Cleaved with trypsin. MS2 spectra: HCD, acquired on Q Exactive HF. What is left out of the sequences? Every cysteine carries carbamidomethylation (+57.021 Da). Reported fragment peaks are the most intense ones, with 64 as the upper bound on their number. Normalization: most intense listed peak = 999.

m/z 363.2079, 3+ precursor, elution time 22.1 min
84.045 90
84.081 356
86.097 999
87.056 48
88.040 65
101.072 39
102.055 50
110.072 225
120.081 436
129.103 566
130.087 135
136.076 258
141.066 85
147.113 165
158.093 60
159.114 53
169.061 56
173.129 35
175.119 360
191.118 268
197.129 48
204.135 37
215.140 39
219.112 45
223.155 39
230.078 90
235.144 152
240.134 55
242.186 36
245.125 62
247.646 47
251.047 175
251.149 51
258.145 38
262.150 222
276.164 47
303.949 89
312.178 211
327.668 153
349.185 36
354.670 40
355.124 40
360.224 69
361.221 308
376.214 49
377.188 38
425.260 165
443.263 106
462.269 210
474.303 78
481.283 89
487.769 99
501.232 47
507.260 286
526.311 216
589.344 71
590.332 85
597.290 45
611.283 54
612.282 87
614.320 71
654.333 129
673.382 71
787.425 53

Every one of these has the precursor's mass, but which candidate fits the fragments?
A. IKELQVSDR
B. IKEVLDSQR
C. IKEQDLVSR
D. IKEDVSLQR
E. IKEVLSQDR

(C)
Per candidate, the matched b and y ions number 3 for A, 3 for B, 7 for C, 3 for D and 3 for E.

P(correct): 99%
Interpreted peaks:
mz,ion
175.119,y1
262.150,y2
361.221,y3
474.303,y4
487.769,y8^2
242.186,b2
614.320,b5
158.093,y1-17
245.125,y2-17
481.283,b4-18
597.290,b5-17
501.232,internal KEQD
84.045,imm(E-18)
84.081,imm(K-17)
86.097,imm(L/I)
88.040,imm(D)
101.072,imm(Q)
102.055,imm(E)